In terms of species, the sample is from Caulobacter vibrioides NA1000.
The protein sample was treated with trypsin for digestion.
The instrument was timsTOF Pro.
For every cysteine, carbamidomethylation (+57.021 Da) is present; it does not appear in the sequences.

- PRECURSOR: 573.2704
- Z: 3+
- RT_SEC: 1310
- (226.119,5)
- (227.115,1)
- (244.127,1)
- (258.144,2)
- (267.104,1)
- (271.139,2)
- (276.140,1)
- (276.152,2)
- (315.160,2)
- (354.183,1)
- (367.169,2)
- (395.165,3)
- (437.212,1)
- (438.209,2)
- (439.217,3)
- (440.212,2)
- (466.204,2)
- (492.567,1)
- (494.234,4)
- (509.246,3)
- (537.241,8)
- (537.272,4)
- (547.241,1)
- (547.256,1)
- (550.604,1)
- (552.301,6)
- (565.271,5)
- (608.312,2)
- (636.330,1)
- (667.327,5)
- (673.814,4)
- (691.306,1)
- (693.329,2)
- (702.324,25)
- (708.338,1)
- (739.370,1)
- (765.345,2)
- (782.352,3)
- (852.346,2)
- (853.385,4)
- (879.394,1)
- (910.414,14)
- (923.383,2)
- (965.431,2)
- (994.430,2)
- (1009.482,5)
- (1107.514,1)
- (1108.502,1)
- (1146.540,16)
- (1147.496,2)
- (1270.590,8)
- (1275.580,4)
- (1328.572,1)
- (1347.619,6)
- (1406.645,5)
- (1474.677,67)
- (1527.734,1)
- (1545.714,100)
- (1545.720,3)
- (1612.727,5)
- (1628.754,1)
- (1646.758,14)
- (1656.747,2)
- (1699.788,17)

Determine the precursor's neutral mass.
A neutral mass of 1716.789 Da follows from (m/z − 1.00728) × 3.

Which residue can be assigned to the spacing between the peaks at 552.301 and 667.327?
Spacing 115.026 -> aspartate (D), residue mass 115.027.

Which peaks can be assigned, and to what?
1474.68 y_14, 702.32 y_13++, 1146.54 y_10, 910.41 y_8, 1646.76 y_16, 552.30 y_4, 1009.48 y_9, 667.33 y_5, 226.12 b_3-H2O, 1275.58 y_11, 673.81 y_12++, 853.39 y_7, 395.17 int GAEH, 439.22 y_3, 782.35 y_6, 1545.72 y_15, 315.16 b_4, 258.14 y_2-H2O, 276.15 y_2, 271.14 int AAGA, 1628.75 y_16-H2O, 244.13 b_3, 691.31 b_8-H2O, 437.21 int AEHV

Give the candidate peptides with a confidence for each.
ATAAGAEHVGADDLYEK
Estimated probability: 99%
Runners-up: none found